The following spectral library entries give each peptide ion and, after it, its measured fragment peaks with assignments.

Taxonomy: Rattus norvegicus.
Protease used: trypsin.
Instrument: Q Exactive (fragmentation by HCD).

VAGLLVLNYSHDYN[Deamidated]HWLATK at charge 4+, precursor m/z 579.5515
143.118 100 a2
147.113 18 y1
159.092 9 imm W
171.113 84 b2
173.128 6
175.118 6
183.114 9
185.165 55 internal LV-CO
197.128 8
199.181 12 internal LL-CO
201.124 12
213.160 30 internal LV
221.128 7
225.098 5 internal SH
227.175 10 internal LL
228.135 72 b3
237.124 19
239.177 8
242.150 36 internal AGL
244.165 9
248.160 20 y2
250.119 9 internal NY-CO
253.095 6 internal HD
278.116 6 internal NY
284.196 33 internal GLL
300.810 14
301.185 5 y3-H2O
313.224 17 a4
319.197 33 y3
327.201 5 internal VLN
327.240 7
341.220 11 b4
355.234 15 internal AGLL
391.196 5 internal LNY
426.310 5 a5
432.280 19 y4
454.299 6 b5
503.193 5
618.362 17 y5
686.383 8
730.324 7
737.271 6
755.419 26 y6
825.375 9 y13++
825.866 6
870.445 16 y7
872.908 5 y14-H2O++
881.915 11 y14++
882.415 15 y14++ M+1
895.334 5
931.453 14 y15++
945.507 5
987.996 5 y16++
1008.399 6
1033.511 10 y8
1034.490 7
1145.479 6
1146.455 6
1148.537 14 y9
1285.581 12 y10
1286.600 6
1331.527 5
1372.630 6 y11
1444.602 5
Confidence: 99%

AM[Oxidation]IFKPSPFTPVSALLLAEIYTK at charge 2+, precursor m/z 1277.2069
147.113 7 y1
202.054 14
213.160 5
219.080 84 b2
219.104 5
248.161 15 y2
261.158 6 internal IF
268.165 26 b3-CH4SO
272.161 6 internal SAL
276.170 46 internal FK
300.801 15
304.168 7 a3
314.170 6 internal LAE
332.164 88 b3
346.176 5 internal PFT
387.238 5
389.255 6 internal IFK
411.223 19 y3
415.235 8 b4-CH4SO
451.237 20 a4
479.231 31 b4
521.269 6
524.308 13 y4
607.324 5 b5
653.345 15 y5
694.447 5
724.384 15 y6
727.408 6 b7-CH4SO
791.413 9 b7
802.424 5 b15++
837.469 10 y7
920.479 8
950.544 8 y8
997.535 6
1038.081 7 y19++
1038.599 6
1063.643 5 y9
1110.617 8
1111.619 9 y20++
1136.578 15 b10
1221.698 8 y11
1223.692 9
1244.655 11
1245.203 15 parent-CH4SO++
1245.699 30 parent-CH4SO++ M+1
1294.731 10
1417.836 18 y13
1423.787 6
1518.875 6 y14
1519.854 5
1530.817 5
1536.848 6
1543.702 6
1603.831 5 b15
1683.923 5
1763.007 22 y16
1764.964 6
1850.013 5 y17
1857.898 7
1929.042 5 y18-H2O
1930.052 7 y18-NH3
1947.089 100 y18
1949.060 37
2075.147 5 y19
Confidence: 99%